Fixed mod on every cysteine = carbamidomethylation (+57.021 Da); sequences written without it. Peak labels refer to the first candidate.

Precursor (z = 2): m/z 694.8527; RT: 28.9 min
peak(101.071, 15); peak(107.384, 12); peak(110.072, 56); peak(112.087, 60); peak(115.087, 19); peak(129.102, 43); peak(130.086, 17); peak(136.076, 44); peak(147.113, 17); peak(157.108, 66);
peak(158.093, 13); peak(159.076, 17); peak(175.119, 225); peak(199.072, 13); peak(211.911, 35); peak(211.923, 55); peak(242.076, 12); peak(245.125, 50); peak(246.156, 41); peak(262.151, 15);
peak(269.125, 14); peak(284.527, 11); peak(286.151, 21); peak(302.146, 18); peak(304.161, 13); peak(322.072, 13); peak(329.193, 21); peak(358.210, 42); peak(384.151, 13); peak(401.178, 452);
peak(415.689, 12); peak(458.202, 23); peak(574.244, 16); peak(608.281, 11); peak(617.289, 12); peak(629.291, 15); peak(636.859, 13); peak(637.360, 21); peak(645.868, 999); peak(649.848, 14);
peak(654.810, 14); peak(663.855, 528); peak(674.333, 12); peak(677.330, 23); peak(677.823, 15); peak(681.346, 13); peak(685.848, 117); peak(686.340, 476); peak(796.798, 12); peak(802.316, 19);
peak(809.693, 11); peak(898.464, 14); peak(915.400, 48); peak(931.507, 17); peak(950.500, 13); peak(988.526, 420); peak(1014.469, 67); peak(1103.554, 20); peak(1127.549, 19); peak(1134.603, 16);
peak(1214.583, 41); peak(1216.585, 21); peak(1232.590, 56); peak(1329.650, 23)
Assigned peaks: y1 (175.119), y2 (262.151), y8 (931.507), y9 (988.526), y10 (1103.554), y11 (1232.590), b2 (286.151), b3 (401.178), b4 (458.202), b7 (802.316), b8 (915.400), b9 (1014.469), b10 (1127.549), b11 (1214.583), y1-H2O (157.108), y1-NH3 (158.093), y2-NH3 (245.125), y3-NH3 (358.210), b2-NH3 (269.125), b3-NH3 (384.151), p-H2O(2+) (685.848), p-NH3(2+) (686.340), R-NH3 immonium (112.087)
Leading candidate: REDGPSCLVLSR 99%
Modifications: only the fixed ones
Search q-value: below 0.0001
Protein: Transketolase, chromosomal (cbbTC, P21725)
Position in protein: 515-526

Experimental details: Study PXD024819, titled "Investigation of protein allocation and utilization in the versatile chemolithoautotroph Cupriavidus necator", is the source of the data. Sample: Cupriavidus necator H16. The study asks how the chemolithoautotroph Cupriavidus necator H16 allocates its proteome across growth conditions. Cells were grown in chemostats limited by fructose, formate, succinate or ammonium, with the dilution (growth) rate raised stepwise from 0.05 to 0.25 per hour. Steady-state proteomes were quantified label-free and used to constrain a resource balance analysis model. Sample conditions: strain: H16 (DSM 428); genome: GCA_000009285.2; material: whole cells; setting: chemostat steady state; medium: minimal medium, ammonium limitation (fructose carbon source); dilution rate: 0.25 per hour. Protease: trypsin. How were the spectra acquired? On Q Exactive HF, using HCD.